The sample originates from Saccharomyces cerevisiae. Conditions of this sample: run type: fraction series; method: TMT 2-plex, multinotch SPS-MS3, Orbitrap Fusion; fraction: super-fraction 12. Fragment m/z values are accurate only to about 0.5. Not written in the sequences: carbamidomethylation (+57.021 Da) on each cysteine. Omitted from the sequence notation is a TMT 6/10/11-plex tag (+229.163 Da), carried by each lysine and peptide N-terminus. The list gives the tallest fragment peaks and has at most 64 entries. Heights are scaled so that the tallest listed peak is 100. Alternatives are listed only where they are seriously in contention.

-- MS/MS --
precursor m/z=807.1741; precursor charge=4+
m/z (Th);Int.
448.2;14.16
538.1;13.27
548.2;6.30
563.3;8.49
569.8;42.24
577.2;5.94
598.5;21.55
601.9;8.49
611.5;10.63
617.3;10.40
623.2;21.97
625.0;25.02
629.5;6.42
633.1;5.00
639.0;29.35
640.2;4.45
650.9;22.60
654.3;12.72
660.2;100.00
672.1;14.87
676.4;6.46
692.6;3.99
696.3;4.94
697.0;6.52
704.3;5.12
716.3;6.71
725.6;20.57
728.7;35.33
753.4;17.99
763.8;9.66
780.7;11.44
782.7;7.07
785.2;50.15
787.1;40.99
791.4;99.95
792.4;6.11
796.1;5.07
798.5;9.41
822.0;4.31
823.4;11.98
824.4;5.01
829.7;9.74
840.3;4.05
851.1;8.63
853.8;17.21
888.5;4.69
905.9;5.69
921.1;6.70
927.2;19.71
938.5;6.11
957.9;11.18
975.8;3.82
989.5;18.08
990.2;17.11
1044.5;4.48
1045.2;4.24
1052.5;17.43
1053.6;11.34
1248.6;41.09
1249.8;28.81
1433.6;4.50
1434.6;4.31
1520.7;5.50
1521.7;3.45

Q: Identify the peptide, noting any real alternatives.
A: AM[+15.9949]KFADGFLIHSGQPVNDFIDTATR (prob. 99%)

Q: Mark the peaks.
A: {"b(14)^3+": 660.2, "b(10)^2+": 785.2, "b(6)^2+": 569.8, "y(11)": 1248.6, "b(9)^2+": 728.7, "y(11) 13C": 1249.8, "y(11)^2+": 625.0, "b(7)^2+ or b(12)^3+": 598.5, "b(16)^3+": 725.6, "b(14)^2+": 989.5, "y(9)": 1052.5, "y(4) or b(2)": 448.2, "y(7)": 823.4, "y(9) 13C": 1053.6, "b(13)^3+": 617.3, "y(15)^2+": 829.7, "b(17)^3+": 763.8, "b(19)^3+": 851.1, "y(5)": 563.3, "y(6)": 676.4, "y(8)": 938.5, "y(14)": 1520.7, "y(7) 13C": 824.4, "y(13)": 1433.6, "y(19)^2+": 1044.5, "y(13) 13C": 1434.6, "y(24)^3+": 975.8, "y(14) 13C": 1521.7}